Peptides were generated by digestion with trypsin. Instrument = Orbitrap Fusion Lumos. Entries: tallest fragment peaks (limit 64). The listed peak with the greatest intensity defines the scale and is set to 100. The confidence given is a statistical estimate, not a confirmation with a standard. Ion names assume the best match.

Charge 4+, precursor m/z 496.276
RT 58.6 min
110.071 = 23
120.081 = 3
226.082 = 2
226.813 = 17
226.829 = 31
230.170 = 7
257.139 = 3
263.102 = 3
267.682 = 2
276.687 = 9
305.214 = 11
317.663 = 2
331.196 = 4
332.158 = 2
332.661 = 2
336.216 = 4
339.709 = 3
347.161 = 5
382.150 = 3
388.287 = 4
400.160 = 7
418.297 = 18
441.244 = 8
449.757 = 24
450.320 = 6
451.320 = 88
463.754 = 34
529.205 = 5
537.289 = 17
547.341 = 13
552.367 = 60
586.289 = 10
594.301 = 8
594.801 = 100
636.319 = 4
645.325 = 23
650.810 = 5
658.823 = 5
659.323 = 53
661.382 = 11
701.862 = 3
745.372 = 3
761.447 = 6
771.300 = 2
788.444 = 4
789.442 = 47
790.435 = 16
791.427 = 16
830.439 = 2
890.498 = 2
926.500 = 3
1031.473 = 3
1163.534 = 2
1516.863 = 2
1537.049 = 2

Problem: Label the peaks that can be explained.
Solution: 110.071 Imm-H, 120.081 Imm-F, 263.102 internal FD, 267.682 y2-H2O++, 276.687 y2++, 305.214 cleaved tag, 400.160 internal HFD, 418.297 b1+, 441.244 y8+++, 451.320 y1+, 463.754 b5++, 529.205 internal HFDE, 537.289 b6++, 547.341 b2+, 552.367 y2+, 586.289 b7-NH3++, 594.801 b7++, 650.810 b8-NH3++, 659.323 b8++, 661.382 b3+, 761.447 a4+, 789.442 b4+, 926.500 b5+

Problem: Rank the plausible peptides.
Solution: [TMTpro]-LENQHFDEITK[TMTpro]
How sure: 99%
Runners-up: -